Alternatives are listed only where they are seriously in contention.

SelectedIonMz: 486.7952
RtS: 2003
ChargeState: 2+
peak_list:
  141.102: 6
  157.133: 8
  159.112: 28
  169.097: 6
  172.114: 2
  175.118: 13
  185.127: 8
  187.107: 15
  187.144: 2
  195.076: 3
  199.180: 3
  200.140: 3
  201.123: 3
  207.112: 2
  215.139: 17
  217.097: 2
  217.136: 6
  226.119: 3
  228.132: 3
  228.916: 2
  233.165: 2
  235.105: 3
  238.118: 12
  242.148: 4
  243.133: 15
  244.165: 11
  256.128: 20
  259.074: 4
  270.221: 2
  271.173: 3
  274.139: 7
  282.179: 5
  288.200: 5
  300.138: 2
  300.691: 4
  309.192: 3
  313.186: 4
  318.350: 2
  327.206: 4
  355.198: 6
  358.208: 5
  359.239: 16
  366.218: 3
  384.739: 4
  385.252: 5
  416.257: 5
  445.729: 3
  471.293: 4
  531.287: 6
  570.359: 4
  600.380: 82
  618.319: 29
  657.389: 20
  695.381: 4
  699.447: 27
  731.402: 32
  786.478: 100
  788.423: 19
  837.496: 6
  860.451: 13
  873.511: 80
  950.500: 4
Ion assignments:
- 175.118: y1
- 288.200: y2
- 359.239: y3
- 600.380: y5
- 300.691: y5²⁺
- 699.447: y6
- 786.478: y7
- 873.511: y8
- 187.107: b2
- 274.139: b3
- 271.173: y2-NH3
- 384.739: y7-H2O²⁺
- 169.097: b2-H2O
- 256.128: b3-H2O
- 355.198: b4-H2O
- 159.112: a2
- 157.133: AI-CO internal
- 185.127: AI internal
- 242.148: LQ internal
- 313.186: LQA internal
Possible identities:
1. VSSVLQAIR (high, 99%)
Monoisotopic mass: 971.5764 Da
Precursor error: -0.5 ppm
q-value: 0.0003
Measured neutral mass: 971.576 Da
Residues whose order the peaks leave open: L5-Q6

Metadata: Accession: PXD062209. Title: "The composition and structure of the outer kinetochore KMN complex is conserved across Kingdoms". The sample comes from Arabidopsis thaliana. Recorded for this sample: material: cell suspension culture; extract: GSrhino affinity purification, on-bead digest. Cleavage enzyme: trypsin. What were the spectra measured on? Q Exactive.